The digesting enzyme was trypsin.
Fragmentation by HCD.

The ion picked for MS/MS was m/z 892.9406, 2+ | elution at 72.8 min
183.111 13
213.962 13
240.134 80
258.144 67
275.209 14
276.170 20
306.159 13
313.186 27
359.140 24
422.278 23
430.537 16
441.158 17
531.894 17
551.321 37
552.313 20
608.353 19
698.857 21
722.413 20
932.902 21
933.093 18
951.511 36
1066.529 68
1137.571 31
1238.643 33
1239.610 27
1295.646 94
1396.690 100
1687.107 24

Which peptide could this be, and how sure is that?
LSGMTGTADTEAVEFKK (0.99)

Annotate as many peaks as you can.
1396.690,y13
1295.646,y12
240.134,b3-H2O
1066.529,y9
258.144,b3
551.321,y4
951.511,y8
1238.643,y11
1137.571,y10
422.278,y3
698.857,y13++
276.170,internal-FK
275.209,y2
183.111,b2-H2O

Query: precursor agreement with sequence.
A theoretical m/z of 892.9404 puts the error at +0.2 ppm.

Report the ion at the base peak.
The m/z 1396.690 peak is y13, meaning the last 13 residues (TGTADTEAVEFKK), charge 1+.

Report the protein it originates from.
Protein translocase subunit SecA (secA, Q6MR29, Bdellovibrio bacteriovorus), residues 369 to 385.

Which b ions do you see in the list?
b3.